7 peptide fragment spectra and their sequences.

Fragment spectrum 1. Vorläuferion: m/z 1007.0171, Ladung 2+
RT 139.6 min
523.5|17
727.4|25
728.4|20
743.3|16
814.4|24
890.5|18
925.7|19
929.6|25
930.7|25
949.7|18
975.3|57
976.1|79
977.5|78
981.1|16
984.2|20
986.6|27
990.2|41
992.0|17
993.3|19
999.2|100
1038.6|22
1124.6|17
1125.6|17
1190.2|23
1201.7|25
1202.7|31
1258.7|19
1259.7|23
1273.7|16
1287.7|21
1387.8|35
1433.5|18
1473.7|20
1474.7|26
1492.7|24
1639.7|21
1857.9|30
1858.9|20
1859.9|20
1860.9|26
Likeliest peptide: (+229.16)-SSHSNAYFYGFFK(+229.16)
How sure: 0.90
Explained peaks:
ion	m/z
y(2)	523.5
y(4)	727.4
y(5)	890.5
b(11)-NH3	1473.7

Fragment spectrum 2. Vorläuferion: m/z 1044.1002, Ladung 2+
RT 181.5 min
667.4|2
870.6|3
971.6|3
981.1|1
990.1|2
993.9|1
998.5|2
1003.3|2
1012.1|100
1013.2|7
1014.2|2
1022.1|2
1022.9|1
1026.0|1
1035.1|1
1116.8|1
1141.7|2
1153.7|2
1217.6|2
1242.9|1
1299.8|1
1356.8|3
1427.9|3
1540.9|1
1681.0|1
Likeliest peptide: (+229.16)-LGM(+15.99)IAGGTGITPMLQLIR
How sure: 0.90
Explained peaks:
ion	m/z
y(7)	870.6
y(8)	971.6
y(10)	1141.7
y(13)	1356.8
b(10)	1116.8
b(11)	1217.6

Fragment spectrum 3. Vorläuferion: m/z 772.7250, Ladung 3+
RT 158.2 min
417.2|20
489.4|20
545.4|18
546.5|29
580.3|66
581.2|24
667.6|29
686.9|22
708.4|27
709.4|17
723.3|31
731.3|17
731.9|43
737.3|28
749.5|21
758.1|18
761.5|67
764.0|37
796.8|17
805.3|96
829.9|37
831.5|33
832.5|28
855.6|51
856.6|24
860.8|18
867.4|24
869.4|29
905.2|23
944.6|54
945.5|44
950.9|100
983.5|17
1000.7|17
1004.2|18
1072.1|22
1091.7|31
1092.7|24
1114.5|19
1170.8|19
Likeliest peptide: (+229.16)-FDPELLFNQQFQYQNR
How sure: 0.99
Explained peaks:
ion	m/z
y(3)	417.2
y(4)	580.3
y(5)	708.4
y(6)	855.6
y(7)	983.5
y(10)^2	686.9
b(5)	831.5
b(6)	944.6
b(7)	1091.7
b(7)^2	546.5
b(9)^2	667.6
b(10)^2	731.3
b(11)^2	805.3
b(12)^2	869.4
b(13)^2	950.9
y(4) isotope	581.2
y(6) isotope	856.6
b(7) isotope	1092.7

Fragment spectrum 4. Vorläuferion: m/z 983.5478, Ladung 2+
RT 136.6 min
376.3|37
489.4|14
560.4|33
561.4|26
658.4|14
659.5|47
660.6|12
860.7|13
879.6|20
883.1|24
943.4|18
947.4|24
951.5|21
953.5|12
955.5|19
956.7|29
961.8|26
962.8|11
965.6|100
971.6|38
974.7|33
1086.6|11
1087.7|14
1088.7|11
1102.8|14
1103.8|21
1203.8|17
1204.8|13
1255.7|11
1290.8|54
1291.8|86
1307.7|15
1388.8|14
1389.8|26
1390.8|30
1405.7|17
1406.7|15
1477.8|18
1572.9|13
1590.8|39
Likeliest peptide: (+229.16)-FLAC(+57.02)NPVM(+15.99)IDAIK(+229.16)
How sure: 0.90
Explained peaks:
ion	m/z
y(1)	376.3
y(2)	489.4
y(3)	560.4
y(10)	1405.7
b(3)	561.4
b(9)	1291.8
b(11)	1477.8
b(12)	1590.8
y(4)-NH3	658.4
y(10)-NH3 or b(10)-H2O	1388.8
b(12)-H2O or y(12)-NH3	1572.9
precursor-H2O^2	974.7

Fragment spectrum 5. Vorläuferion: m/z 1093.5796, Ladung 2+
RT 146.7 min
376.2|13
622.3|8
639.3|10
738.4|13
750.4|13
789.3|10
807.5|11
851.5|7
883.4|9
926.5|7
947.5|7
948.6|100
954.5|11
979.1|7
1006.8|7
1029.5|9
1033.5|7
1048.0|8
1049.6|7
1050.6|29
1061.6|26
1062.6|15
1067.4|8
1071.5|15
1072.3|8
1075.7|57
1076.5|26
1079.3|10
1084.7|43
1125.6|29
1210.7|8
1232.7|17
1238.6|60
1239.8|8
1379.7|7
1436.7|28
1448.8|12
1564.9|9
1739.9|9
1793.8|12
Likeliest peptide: (+229.16)-YTQQGFGNLPIC(+57.02)MAK(+229.16)
How sure: 0.99
Explained peaks:
ion	m/z
y(1)	376.2
y(4)	738.4
y(5)	851.5
y(6)	948.6
y(7)	1061.6
y(9)	1232.7
y(10)	1379.7
y(11)	1436.7
y(12)	1564.9
b(3)	622.3
b(4)	750.4
b(5)	807.5
b(6)	954.5
b(8)	1125.6
b(9)	1238.6
b(11)	1448.8
b(13)	1739.9
b(5)-H2O	789.3
a(6)	926.5
a(9)	1210.7
b(14)-NH3 or y(14)	1793.8
precursor-H2O^2	1084.7
y(7) isotope	1062.6
b(9) isotope	1239.8

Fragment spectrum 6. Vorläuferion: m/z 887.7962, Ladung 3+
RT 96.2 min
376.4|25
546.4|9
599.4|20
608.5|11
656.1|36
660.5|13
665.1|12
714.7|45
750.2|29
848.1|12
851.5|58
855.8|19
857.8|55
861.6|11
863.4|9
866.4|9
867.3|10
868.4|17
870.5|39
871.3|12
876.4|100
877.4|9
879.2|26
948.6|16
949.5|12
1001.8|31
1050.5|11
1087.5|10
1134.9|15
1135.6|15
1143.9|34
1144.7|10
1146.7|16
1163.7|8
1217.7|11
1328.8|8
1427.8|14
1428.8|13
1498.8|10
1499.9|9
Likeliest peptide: (+229.16)-APDQEETNTLVANTSNSNGLK(+229.16)
How sure: 0.90
Explained peaks:
ion	m/z
y(1)	376.4
y(3)	546.4
y(4)	660.5
y(6)	861.6
y(7)	948.6
y(9)	1163.7
b(9)^2	608.5
b(10)	1328.8
b(10)^2	665.1
b(11)	1427.8
b(11)^2	714.7
b(12)	1498.8
b(12)^2	750.2
b(14)^2	857.8
b(17)^2	1001.8
b(19)^2	1087.5
b(20)^2	1143.9
y(9)-NH3	1146.7
y(10)-NH3	1217.7
b(10)-H2O^2	656.1
b(20)-H2O^2	1134.9
y(7) isotope	949.5
b(11) isotope	1428.8
b(12) isotope	1499.9

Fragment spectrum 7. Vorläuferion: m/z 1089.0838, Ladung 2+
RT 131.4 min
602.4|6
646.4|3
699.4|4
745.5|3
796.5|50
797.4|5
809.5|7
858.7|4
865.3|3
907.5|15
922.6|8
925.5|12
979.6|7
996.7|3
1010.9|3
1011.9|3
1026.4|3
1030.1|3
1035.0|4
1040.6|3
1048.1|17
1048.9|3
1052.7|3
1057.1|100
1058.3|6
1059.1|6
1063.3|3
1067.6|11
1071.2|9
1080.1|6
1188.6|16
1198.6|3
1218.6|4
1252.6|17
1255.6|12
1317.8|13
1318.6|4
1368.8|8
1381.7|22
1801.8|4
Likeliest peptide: (+229.16)-VSM(+15.99)FVLGTGDEPPPEK(+229.16)
How sure: 0.99
Explained peaks:
ion	m/z
y(3)	602.4
y(4)	699.4
y(5)	796.5
y(6)	925.5
y(7)	1040.6
y(9)	1198.6
y(10)	1255.6
y(11)	1368.8
b(5)	809.5
b(6)	922.6
b(7)	979.6
b(10)	1252.6
b(11)	1381.7
b(15)	1801.8
y(6)-H2O	907.5
precursor-H2O^2	1080.1
y(5) isotope	797.4

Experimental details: Species sampled: Mus musculus. A biotinylated, photoreactive chemoproteomics probe mimicking the osteogenic oxysterol 20(S)-hydroxycholesterol was used to map its protein interactors in membranes of living mouse fibroblasts. Probe pulldowns with competition by 20(S)-hydroxycholesterol and related sterols were quantified by TMT multiplexing or label-free analysis. Experimental condition: strain: NIH3T3; material: cell lysate; extract: biotinylated 20(S)-hydroxycholesterol probe pulldown; method: TMT6plex labelling, real-time search. The protein sample was treated with trypsin for digestion. The peptide ions were fragmented by CID. The fragment scans are low resolution (about ±0.5 m/z).